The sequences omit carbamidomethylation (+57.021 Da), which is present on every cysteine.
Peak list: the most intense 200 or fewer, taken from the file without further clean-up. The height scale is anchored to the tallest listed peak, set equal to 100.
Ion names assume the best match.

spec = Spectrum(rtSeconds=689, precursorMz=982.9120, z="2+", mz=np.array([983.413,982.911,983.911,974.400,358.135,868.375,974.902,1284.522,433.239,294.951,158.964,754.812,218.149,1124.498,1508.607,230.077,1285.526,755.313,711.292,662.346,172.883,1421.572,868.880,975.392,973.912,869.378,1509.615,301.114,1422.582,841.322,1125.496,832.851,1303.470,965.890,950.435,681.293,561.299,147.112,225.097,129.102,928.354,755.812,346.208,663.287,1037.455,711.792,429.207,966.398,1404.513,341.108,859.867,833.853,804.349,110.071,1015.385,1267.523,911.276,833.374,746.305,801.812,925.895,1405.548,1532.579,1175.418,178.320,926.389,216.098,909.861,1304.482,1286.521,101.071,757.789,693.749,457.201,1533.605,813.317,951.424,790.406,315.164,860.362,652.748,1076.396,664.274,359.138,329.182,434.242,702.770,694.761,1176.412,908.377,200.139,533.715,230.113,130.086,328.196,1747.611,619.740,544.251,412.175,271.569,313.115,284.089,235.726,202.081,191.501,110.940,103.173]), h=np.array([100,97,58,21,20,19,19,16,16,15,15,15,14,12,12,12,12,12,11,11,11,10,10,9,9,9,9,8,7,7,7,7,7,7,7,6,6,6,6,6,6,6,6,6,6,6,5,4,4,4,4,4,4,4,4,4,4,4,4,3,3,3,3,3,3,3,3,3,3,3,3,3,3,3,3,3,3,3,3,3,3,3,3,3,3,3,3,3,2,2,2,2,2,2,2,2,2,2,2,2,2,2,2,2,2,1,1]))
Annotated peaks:
147.11 → y1
218.15 → y2
346.21 → y3
433.24 → y4
561.30 → y5
662.35 → y6
790.41 → y7
950.44 → y8
1037.46 → y9
1124.50 → y10
1284.52 → y11
1421.57 → y12
711.29 → y12++
1508.61 → y13
754.81 → y13++
804.35 → y14++
832.85 → y15++
868.38 → y16++
925.90 → y17++
230.08 → b2
301.11 → b3
358.14 → b4
457.20 → b5
681.29 → b7
841.32 → b8
928.35 → b9
1015.39 → b10
1175.42 → b11
1303.47 → b12
1404.51 → b13
702.77 → b13++
1532.58 → b14
909.86 → b17++
129.10 → y1-H2O
130.09 → y1-NH3
200.14 → y2-H2O
328.20 → y3-H2O
329.18 → y3-NH3
746.31 → y13-NH3++
859.87 → y16-NH3++
284.09 → b3-NH3
341.11 → b4-NH3
663.29 → b7-H2O
664.27 → b7-NH3
757.79 → b14-H2O++
202.08 → a2
429.21 → a5
973.91 → precursor-H2O++
974.40 → precursor-NH3++
982.91 → precursor++
216.10 → int(QS)
225.10 → int(SH)
230.11 → int(QT)
315.16 → int(AGVS)
101.07 → imm Q
110.07 → imm H
359.14 → b4 isotope
434.24 → y4 isotope
711.79 → y12++ isotope
755.31 → y13++ isotope
755.81 → y13++ 2nd isotope
860.36 → y16-NH3++ isotope
868.88 → y16++ isotope
869.38 → y16++ 2nd isotope
926.39 → y17++ isotope
974.90 → precursor-NH3++ isotope
983.41 → precursor++ isotope
983.91 → precursor++ 2nd isotope
1125.50 → y10 isotope
1176.41 → b11 isotope
1285.53 → y11 isotope
1286.52 → y11 2nd isotope
1304.48 → b12 isotope
1422.58 → y12 isotope
1509.62 → y13 isotope
Candidate peptides:
* NDAGVSHCSSCQTQSQAK - confident
Modifications: only the fixed ones
Molecular formula: C74H121N27O32S2
Calculated monoisotopic mass: 1963.8112 Da
Error: -0.9 ppm
Matched intensity: 85%
Backbone bonds with an ion: 17 of 17
Protein match: Nuclear pore complex protein Nup153 (ranbp2.L, A0A8J1MB46)
Protein positions: 1422-1439
Species: Xenopus laevis

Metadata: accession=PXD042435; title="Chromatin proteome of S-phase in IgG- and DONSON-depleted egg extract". Sample organism: Xenopus laevis. Sample conditions: material: egg extract replicating chromatin; fraction: band 02. The digestion used trypsin. The mass spectrometer was Orbitrap Fusion Lumos.